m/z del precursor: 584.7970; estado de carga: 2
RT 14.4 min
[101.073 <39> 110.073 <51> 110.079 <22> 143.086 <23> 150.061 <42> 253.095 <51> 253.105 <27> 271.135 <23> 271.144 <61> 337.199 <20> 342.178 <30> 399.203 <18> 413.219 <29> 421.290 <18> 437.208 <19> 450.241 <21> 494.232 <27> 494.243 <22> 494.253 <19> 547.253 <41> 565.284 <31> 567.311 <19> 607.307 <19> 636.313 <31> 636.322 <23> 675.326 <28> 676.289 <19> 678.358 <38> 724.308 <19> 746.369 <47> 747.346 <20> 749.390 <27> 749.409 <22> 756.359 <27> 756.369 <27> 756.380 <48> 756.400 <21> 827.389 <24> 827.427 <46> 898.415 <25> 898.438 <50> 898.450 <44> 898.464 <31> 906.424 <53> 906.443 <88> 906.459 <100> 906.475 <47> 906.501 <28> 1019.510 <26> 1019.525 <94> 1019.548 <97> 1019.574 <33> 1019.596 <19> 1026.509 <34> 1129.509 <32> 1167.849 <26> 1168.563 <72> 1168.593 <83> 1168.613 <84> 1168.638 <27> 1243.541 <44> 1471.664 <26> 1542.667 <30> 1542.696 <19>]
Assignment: AAQAAGIHDAIM [99%]
Monoisotopic mass: 1167.5706 Da; Mass error: +7.5 ppm; Share of listed intensity explained: 29%; Cleavages seen: 6 of 11; Protein: ATP-binding cassette sub-family B member 6 (ABCB6, Q9NP58); Location: 699-710; Organism: Homo sapiens; Order not shown by the fragments: G6-A10
Annotation:
101.073: imm Q
110.073: imm H
143.086: b2
150.061: y1
271.144: b3
342.178: b4
413.219: b5
756.369: y7
827.427: y8
898.450: y9
906.443: b10
1019.525: b11
1026.509: y10
1168.593: precursor

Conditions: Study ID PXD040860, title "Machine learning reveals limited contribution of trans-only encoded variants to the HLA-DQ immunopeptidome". Sample from Homo sapiens. Experimental condition: run type: fraction series; strain: IHW09063; material: HLA-homozygous B lymphoblastoid cells; medium: RPMI with 15% fetal bovine serum and sodium pyruvate; extract: HLA-DQ-bound peptides (SPVL3 antibody affinity eluate); fraction: RP-HPLC fraction 19. A protease was not used on the sample before the peptides were measured. Instrument of acquisition: TripleTOF 5600.